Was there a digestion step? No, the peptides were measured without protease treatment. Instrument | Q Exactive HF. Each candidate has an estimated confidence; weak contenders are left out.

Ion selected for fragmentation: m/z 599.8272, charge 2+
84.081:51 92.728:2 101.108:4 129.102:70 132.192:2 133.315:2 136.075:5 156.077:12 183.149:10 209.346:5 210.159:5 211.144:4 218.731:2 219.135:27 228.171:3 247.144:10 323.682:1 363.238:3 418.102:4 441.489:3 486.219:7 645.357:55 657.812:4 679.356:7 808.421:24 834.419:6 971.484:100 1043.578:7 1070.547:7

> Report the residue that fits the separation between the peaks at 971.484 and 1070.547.
Delta = 99.063; match: valine (V) (residue mass 99.068).

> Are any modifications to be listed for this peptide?
No modification to report.

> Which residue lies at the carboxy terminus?
Histidine (H)

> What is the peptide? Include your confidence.
KVYYPVRHH, very strong, 99%

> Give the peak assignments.
immonium K-17 (84.081), a(1) (101.108), immonium Y (136.075), y(1) (156.077), b(2)-18 (210.159), b(2)-17 (211.144), b(2) (228.171), a(3) (363.238), y(5) (645.357), y(6) (808.421), y(7) (971.484), b(8) (1043.578), y(8) (1070.547)

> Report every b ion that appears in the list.
b2 and b8.

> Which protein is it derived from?
Transformation/transcription domain-associated protein (TRRAP, Q9Y4A5), residues 1972 to 1980.

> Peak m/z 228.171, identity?
Assignment for m/z 228.171: b(2), i.e. the first 2 residues (KV), charge 1+.

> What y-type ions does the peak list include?
y1, y5, y6, y7 and y8.